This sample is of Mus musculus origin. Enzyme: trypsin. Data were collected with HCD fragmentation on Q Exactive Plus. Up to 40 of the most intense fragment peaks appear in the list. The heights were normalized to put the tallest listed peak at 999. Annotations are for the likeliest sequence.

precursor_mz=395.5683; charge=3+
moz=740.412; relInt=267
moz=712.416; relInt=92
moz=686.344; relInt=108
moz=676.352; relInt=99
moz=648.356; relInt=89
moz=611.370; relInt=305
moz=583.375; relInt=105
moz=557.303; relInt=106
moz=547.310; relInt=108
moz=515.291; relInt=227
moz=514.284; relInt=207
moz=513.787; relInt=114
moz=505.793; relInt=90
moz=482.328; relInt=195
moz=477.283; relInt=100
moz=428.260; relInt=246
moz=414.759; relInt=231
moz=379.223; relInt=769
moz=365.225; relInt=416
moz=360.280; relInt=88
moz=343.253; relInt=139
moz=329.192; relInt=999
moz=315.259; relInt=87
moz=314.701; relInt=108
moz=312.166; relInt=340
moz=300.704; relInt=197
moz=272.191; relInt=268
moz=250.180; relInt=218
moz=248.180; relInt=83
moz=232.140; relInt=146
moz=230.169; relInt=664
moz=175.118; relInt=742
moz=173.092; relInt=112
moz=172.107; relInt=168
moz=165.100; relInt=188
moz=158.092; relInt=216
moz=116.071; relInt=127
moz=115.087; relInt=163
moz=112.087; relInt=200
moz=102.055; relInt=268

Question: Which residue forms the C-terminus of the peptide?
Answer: Arginine [R].

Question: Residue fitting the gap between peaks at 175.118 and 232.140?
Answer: The gap amounts to 57.022; the matching residue is glycine (G) at residue mass 57.021.

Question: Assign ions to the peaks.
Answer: 329.19 y3, 379.22 b4^2, 175.12 y1, 230.17 cleaved tag, 312.17 y3-NH3, 611.37 b3-NH3, 102.06 imm E, 740.41 b4-NH3, 428.26 y4, 250.18 b2^2, 158.09 y1-NH3, 112.09 imm R-NH3, 482.33 b2-NH3, 165.10 y3^2, 232.14 y2, 343.25 b1, 314.70 b3^2, 686.34 y6, 557.30 y5, 477.28 b6^2, 505.79 b7^2, 315.26 a1

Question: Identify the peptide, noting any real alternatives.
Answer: [+229.1629]-IREEVPGR
Certainty: secure, 99%

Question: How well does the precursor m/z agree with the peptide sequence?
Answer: Using the theoretical m/z of 395.5698, one obtains an error of -3.8 ppm.

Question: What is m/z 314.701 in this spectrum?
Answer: The peak at m/z 314.701 is b3^2: the first 3 residues (IRE), charge 2+.

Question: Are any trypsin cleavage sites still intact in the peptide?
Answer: The enzyme failed to cut after R2, giving a count of 1.